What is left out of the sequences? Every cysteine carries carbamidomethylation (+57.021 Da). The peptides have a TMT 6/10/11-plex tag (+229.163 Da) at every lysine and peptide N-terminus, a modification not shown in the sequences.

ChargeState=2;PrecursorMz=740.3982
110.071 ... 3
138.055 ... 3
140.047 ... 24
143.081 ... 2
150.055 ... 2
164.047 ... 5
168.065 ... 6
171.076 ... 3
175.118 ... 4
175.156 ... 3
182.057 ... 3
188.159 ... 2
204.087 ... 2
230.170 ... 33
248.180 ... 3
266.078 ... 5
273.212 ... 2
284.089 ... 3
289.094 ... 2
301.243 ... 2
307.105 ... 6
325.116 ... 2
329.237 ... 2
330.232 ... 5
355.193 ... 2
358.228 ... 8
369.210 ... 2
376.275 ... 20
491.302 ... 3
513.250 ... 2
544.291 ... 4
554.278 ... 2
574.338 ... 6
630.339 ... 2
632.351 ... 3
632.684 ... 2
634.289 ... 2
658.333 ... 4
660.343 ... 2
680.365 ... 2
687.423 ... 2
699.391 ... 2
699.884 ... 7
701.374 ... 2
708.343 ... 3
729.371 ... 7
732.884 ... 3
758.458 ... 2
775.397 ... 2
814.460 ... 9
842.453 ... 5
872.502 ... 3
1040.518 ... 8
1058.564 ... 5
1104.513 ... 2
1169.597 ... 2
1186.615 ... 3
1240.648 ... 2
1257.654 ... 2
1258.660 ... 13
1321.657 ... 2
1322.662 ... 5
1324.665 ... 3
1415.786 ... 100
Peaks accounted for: y1 at 376.275 | y2 at 491.302 | b1 at 358.228 | b3 at 544.291 | b4 at 658.333 | b5 at 729.371 | b6 at 842.453 | b8 at 1104.513 | y3-CH4SO at 574.338 | y4-CH4SO at 687.423 | y5-CH4SO at 758.458 | y6-CH4SO at 872.502 | y8-CH4SO at 1058.564 | b8-CH4SO at 1040.518 | a1 at 330.232 | a4 at 630.339 | a5 at 701.374 | a6 at 814.460 | whole tag at 230.170
Best hit: QGENAIM[Oxidation]DK (prob. 0.90)
Monoisotopic mass: 1478.7805 Da; Mass error: +0.9 ppm; Backbone bonds with an ion: 7 of 8; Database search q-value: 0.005; Residues the ladder does not order: G2-E3

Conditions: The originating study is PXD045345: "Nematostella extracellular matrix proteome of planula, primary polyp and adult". The biological source of the sample is Nematostella vectensis. The sample: material: decellularized mesoglea (extracellular matrix). Protease used: trypsin. Acquisition was done on Q Exactive.